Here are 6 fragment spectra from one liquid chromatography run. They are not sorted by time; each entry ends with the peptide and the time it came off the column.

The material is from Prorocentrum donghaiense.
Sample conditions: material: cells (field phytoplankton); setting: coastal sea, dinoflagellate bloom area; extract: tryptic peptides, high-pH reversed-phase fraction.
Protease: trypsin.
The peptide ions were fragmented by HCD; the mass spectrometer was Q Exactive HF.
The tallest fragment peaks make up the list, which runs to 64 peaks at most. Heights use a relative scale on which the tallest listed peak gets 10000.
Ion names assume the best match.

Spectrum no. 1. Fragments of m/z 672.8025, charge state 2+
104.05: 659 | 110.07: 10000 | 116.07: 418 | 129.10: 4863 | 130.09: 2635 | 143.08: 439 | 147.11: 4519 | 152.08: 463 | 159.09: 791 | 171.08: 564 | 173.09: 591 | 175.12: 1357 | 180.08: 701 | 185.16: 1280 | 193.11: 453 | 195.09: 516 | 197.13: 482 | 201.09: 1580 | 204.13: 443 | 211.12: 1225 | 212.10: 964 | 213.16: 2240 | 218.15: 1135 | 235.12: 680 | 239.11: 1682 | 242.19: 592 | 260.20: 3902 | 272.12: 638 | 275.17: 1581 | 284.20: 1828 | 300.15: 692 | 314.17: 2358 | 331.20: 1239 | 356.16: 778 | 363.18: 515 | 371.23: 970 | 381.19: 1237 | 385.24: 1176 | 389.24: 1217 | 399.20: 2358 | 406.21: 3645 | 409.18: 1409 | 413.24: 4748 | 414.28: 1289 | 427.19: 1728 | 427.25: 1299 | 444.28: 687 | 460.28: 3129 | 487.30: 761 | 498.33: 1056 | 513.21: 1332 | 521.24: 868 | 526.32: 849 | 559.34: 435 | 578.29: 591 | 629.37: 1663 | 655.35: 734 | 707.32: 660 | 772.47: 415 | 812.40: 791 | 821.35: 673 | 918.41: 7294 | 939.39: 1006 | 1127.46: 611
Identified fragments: imm M 104.05; imm H 110.07; y1-H2O 129.10; y1-NH3 130.09; y1 147.11; imm W 159.09; b2-H2O 171.08; int. TH-CO 211.12; int. PN 212.10; y2 218.15; int. HP 235.12; int. TH 239.11; b3-H2O 272.12; y3 275.17; a4 399.20; y4 406.21; b4-H2O 409.18; b4 427.19; int. PNWD 513.21; y5 521.24; y6 707.32; y7 821.35; y8 918.41; b8 939.39; b10 1127.46
Match: STTHPNWDMGAK [confident]
tR = 20.2 min

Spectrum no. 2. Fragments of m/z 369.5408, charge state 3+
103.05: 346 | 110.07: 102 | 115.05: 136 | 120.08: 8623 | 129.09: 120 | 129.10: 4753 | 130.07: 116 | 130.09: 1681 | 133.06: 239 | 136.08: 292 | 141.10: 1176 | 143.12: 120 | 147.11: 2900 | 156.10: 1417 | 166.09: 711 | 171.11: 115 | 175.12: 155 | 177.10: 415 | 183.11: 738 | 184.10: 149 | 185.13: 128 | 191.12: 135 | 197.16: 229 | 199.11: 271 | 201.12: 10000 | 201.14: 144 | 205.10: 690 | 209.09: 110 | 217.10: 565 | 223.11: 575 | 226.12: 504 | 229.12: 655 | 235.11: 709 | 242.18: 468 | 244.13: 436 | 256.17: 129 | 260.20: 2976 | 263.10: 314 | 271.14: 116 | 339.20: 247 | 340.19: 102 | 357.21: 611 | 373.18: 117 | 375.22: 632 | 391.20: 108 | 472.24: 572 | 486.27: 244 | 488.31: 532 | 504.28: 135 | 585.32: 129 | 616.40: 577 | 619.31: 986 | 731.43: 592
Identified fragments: imm F 120.08; y1-H2O 129.10; y1-NH3 130.09; y1 147.11; a2 201.12; b2 229.12; int. FD-CO 235.11; y2-H2O 242.18; int. DK 244.13; y2 260.20; int. FD 263.10; y3-H2O 357.21; y3 375.22; int. FDK 391.20; b8-NH3 2+ 472.24; y4 488.31; int. IFDK 504.28; y5 616.40; b5 619.31; y6 731.43
Match: DIFDKIDLK [confident]
tR = 36.9 min

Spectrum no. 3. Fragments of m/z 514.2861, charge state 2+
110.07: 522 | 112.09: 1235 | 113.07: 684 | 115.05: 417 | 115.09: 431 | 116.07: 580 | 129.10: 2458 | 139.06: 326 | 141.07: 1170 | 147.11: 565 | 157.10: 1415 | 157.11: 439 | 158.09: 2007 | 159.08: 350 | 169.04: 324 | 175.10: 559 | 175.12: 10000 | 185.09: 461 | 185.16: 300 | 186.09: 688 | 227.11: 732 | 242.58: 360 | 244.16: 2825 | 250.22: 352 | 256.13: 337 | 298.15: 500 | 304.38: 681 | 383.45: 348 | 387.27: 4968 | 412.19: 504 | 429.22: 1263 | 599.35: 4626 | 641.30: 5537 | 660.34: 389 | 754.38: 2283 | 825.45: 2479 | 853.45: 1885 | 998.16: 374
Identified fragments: imm R-NH3 112.09; b2 115.05; int. AS-H2O 141.07; y1-H2O 157.11; a3 158.09; int. AS 159.08; y1 175.12; b3 186.09; y3 387.27; b5-NH3 412.19; b5 429.22; y5 599.35; b7 641.30; b8 754.38; y7-NH3 825.45; b9 853.45
Match: GGASRPDLVR [confident]
tR = 15.5 min

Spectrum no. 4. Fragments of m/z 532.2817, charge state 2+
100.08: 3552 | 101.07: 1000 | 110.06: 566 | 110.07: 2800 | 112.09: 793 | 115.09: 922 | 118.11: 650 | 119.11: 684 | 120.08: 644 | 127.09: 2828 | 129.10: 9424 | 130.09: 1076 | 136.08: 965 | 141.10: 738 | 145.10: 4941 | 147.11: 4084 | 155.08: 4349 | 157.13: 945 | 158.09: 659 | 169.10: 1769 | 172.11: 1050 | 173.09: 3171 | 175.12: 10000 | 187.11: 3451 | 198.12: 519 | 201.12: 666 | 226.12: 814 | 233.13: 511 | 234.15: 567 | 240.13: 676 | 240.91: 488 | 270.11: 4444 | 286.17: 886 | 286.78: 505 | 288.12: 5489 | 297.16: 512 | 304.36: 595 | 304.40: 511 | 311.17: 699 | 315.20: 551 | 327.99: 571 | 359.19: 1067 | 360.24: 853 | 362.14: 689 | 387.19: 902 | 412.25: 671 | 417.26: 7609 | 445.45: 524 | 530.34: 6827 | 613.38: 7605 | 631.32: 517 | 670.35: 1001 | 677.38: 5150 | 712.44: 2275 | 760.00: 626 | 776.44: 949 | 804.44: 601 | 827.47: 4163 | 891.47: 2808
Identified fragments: imm R-NH3 112.09; a2 145.10; b2-H2O 155.08; y1-NH3 158.09; b2 173.09; y1 175.12; b3-H2O 270.11; b3 288.12; a4 359.19; y3 360.24; int. DVM[Oxidation] 362.14; b4 387.19; y4 417.26; y5 530.34; y6-CH4SO 613.38; y6 677.38; y7 776.44; y8-CH4SO 827.47; y8 891.47
Match: ATDVM[Oxidation]IGGKR [confident]
tR = 14.0 min

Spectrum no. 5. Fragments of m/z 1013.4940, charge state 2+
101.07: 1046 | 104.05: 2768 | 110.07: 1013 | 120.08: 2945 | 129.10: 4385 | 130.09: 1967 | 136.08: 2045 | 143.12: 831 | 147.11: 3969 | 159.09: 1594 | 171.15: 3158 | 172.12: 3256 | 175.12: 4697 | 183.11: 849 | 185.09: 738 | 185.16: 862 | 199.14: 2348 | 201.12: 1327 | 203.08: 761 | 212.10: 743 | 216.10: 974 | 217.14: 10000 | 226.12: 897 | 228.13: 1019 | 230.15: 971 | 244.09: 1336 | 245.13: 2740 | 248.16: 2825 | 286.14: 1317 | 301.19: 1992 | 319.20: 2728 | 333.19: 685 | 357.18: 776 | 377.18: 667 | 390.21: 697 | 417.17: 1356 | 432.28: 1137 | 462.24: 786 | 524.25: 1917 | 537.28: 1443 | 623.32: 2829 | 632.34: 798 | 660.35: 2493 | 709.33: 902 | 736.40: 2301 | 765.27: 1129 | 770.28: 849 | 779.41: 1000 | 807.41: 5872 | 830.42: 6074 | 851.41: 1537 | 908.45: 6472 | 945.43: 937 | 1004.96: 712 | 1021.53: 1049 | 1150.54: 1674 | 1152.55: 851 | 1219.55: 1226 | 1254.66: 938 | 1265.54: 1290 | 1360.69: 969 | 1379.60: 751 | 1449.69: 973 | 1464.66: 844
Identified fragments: imm M 104.05; imm F 120.08; y1-H2O 129.10; y1-NH3 130.09; y1 147.11; y2-H2O 230.15; y2 248.16; y3-H2O 301.19; y3 319.20; y4 432.28; b6 660.35; b7 807.41; prec-NH3 2+ 1004.96; b10 1150.54; y11 1219.55; b12 1379.60
Match: RGEFGIFPMDDNNTLATK [fairly confident]
tR = 39.5 min

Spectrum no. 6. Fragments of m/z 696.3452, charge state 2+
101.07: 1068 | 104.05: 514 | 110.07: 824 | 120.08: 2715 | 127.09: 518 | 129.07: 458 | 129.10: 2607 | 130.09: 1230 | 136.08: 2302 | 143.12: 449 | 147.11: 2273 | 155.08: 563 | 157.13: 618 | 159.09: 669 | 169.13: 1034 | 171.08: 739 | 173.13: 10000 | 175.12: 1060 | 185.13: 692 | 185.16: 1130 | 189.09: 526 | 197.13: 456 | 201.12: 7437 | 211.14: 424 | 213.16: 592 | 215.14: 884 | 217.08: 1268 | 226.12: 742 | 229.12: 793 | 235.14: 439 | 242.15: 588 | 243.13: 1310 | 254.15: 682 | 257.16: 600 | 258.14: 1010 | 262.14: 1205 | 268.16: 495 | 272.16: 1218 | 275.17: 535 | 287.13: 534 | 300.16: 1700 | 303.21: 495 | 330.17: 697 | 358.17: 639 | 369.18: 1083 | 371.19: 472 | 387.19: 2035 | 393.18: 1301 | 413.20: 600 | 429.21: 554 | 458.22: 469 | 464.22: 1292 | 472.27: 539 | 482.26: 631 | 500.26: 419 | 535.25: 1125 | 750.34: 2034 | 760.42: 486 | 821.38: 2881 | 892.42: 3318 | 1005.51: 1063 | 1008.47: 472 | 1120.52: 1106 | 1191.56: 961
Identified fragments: imm Q 101.07; imm M 104.05; y1-H2O 129.10; y1-NH3 130.09; y1 147.11; int. LA-CO 157.13; a2 173.13; int. LA 185.13; b2 201.12; int. DL 229.12; b3-H2O 254.15; y2 262.14; b3 272.16; int. ASQ 287.13; int. LAD 300.16; b4-H2O 369.18; int. ADLA 371.19; b4 387.19; y3 393.18; y4 464.22; b5-H2O 482.26; y5 535.25; y7 750.34; y8 821.38; y9 892.42; y10 1005.51; y11 1120.52; y12 1191.56
Match: SLADLAASQAAMDK [confident]
tR = 33.0 min